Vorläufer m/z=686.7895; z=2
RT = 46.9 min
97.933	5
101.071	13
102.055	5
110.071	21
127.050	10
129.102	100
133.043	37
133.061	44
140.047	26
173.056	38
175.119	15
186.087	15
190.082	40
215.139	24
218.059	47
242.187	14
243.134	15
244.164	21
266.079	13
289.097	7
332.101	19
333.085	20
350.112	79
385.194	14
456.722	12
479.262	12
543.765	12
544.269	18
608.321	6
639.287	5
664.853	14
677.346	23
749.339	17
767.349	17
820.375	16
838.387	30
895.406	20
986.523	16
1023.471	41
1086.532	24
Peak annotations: y1 (133.061) | y2 (190.082) | y3 (350.112) | b2 (243.134) | b4 (479.262) | b5 (639.287) | b6 (767.349) | b7 (838.387) | b8 (895.406) | b9 (1023.471) | y2-17 (173.056) | y3-18 (332.101) | y3-17 (333.085) | b6-18 (749.339) | b7-18 (820.375) | a1 (102.055) | a2 (215.139) | int(GQ) (186.087) | int(C(cam)G) (218.059) | int(C(cam)Q) (289.097) | Q immonium (101.071) | H immonium (110.071) | C(cam) immonium (133.043)
Candidate sequences: {"EIVHC(cam)QAGQC(cam)GN": "99%"}
PTMs: carbamidomethylation on C5 and carbamidomethylation on C10
Molecular formula: C53H85N19O20S2
Calculated monoisotopic mass: 1371.5660 Da
Precursor error: -1.1 ppm
Matched intensity: 63%
Backbone bonds with an ion: 9 of 11
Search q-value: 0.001
Observed mass: 1371.564 Da

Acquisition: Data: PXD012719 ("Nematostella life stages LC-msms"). Species: Nematostella vectensis. Proteolysis was carried out with trypsin. Fragmentation was carried out by HCD, with Q Exactive as the instrument.